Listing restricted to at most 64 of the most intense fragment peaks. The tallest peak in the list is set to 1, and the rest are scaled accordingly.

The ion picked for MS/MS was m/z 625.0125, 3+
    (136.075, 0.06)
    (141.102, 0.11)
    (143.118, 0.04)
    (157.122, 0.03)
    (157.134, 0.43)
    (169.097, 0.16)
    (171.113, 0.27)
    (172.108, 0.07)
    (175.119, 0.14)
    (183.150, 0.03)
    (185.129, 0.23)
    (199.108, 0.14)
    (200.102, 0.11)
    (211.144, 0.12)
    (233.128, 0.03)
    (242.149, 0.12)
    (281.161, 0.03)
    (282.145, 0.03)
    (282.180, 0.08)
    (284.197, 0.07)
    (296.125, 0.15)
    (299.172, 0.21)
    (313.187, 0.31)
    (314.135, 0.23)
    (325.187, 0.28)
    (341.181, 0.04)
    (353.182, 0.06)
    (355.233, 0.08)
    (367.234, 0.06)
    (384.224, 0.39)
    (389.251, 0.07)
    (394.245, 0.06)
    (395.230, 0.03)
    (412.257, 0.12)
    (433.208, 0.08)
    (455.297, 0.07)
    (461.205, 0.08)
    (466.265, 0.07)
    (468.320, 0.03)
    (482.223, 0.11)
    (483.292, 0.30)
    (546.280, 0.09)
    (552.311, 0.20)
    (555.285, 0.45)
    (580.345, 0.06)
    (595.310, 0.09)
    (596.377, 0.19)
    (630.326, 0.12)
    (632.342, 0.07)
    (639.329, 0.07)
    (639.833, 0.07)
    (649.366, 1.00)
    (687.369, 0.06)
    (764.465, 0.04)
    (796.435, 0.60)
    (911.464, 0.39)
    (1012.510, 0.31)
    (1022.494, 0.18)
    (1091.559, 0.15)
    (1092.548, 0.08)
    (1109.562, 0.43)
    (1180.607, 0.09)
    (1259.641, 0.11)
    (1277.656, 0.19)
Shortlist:
  ALQAVLPAPTDFPYTIR	99%
Mods: none; Monoisotopic mass: 1872.0145 Da; Error: +0.6 ppm; Share of listed intensity explained: 90%; Source protein: Polyribonucleotide nucleotidyltransferase (pnp, A1B5P9); Position in protein: 413-429; Organism: Paracoccus denitrificans; Residues whose order the peaks leave open: A1-L2, T15-I16
Annotated peaks: imm Y (136.075); int PA-CO (141.102); int AV-CO (143.118); a2 (157.134); int PA (169.097); int AV (171.113); int QA-CO (172.108); y1 (175.119); int LP-CO (183.150); b2 (185.129); int PT (199.108); int QA (200.102); int LP (211.144); int LQ (242.149); int LPA (282.180); int AVL (284.197); int PTD-H2O (296.125); int QAV (299.172); b3 (313.187); int PTD (314.135); y5^2 (325.187); b4 (384.224); y3 (389.251); int LQAV (412.257); a5 (455.297); int PTDF (461.205); b5-NH3 (466.265); int PAPTD (482.223); b5 (483.292); y9-H2O^2 (546.280); y4 (552.311); y9^2 (555.285); b6 (596.377); y11-H2O^2 (630.326); y5-NH3 (632.342); y11^2 (639.329); y11^2 iso1 (639.833); y5 (649.366); b8 (764.465); y6 (796.435); y7 (911.464); y8 (1012.510); y9-H2O (1091.559); y9 (1109.562); y10 (1180.607); y11-H2O (1259.641); y11 (1277.656)

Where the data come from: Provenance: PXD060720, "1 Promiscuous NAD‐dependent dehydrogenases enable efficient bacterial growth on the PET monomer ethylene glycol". The biological material was derived from Paracoccus denitrificans SD1. Sample conditions: material: cells. The enzyme used for digestion was trypsin. The spectra come from Orbitrap Exploris 480, and fragmentation was by HCD.